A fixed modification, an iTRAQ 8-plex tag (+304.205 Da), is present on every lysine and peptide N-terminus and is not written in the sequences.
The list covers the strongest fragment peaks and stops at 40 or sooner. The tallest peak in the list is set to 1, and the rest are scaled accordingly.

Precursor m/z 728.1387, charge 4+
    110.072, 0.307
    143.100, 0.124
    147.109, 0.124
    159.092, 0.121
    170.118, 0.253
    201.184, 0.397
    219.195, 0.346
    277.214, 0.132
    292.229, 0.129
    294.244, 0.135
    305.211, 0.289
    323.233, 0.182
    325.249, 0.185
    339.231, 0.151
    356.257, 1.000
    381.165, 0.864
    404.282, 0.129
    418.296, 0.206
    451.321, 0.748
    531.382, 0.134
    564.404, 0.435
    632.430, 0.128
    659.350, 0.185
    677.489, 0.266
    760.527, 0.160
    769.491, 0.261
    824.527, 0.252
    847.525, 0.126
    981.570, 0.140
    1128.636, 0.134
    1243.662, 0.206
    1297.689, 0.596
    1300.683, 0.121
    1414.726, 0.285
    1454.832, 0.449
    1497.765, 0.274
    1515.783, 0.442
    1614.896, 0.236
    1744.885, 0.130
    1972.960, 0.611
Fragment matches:
| m/z | ion |
|---|---|
| 451.321 | y1 +K |
| 564.404 | y2 +I |
| 677.489 | y3 +L |
| 824.527 | y4 +M(+15.99) |
| 418.296 | b1 +I |
| 531.382 | b2 +I |
| 632.430 | b3 +T |
| 769.491 | b4 +H |
| 981.570 | b6 +PN(+0.98) |
| 1128.636 | b7 +F |
| 1243.662 | b8 +N(+0.98) |
| 1300.683 | b9 +G |
| 1414.726 | b10 +N |
| 1515.783 | b11 +T |
| 1972.960 | b15 |
| 760.527 | y4-CH4SO |
| 1497.765 | b11-H2O |
| 110.072 | imm(H) |
| 305.211 | cleaved tag |
Assignment: IITHPN(+0.98)FN(+0.98)GNTLDNDIM(+15.99)LIK
How sure: 0.95
Next best: -
Molecular formula: C115[13C]14H209N31[15N]2O40S
Calculated monoisotopic mass: 2908.5466 Da
Mass error: -7.2 ppm
Share of listed intensity explained: 47%
Protein: Trypsin (P00761)
Position in protein: 78-97
Organism: Sus scrofa
Measured neutral mass: 2908.526 Da

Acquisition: In terms of species, the sample is from Homo sapiens. Conditions of this sample: material: wound scraping; clinical group: neuropathic diabetic foot ulcer. The enzyme used for digestion was trypsin. Spectra from Q Exactive. Charge deconvolution was applied to those fragments whose charge was readable.